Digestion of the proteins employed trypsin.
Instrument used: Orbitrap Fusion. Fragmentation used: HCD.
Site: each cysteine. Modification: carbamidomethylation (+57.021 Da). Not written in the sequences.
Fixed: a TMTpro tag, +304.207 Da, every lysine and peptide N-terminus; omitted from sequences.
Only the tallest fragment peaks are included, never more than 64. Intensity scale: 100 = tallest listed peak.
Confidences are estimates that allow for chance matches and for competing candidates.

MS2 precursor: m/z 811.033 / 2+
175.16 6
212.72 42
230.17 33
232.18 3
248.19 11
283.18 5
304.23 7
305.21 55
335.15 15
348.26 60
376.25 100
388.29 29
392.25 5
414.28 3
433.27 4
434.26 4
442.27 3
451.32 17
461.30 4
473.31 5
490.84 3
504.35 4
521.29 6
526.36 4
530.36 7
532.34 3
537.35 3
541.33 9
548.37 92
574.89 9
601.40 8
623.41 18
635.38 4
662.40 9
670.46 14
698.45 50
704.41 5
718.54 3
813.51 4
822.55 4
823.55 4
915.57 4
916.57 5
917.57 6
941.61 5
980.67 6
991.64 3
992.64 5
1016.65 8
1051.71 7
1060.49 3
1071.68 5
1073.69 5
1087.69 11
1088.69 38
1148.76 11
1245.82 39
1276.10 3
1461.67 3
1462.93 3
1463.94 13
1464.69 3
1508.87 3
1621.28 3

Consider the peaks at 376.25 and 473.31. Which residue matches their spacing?
The peaks are 97.06 apart, matching proline (P) with residue mass 97.05.

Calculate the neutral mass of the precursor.
The value is 1620.051 Da, the product of (m/z − 1.00728) and 2.

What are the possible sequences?
APPAKPK - almost certain

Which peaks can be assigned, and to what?
305.21 intact tag, 348.26 a1, 376.25 b1, 451.32 y1, 473.31 b2, 504.35 int AK, 526.36 y4++, 530.36 y2-H2O, 537.35 b5++, 548.37 y2, 574.89 y5++, 601.40 int PAK, 623.41 y6++, 698.45 int PPAK, 980.67 y3, 1051.71 y4, 1073.69 b5, 1148.76 y5, 1245.82 y6

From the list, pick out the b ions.
b1, b2 and b5.

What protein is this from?
Myelin-associated oligodendrocyte basic protein (Mobp, Q63327), residues 91 to 97.

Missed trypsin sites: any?
Count: 0.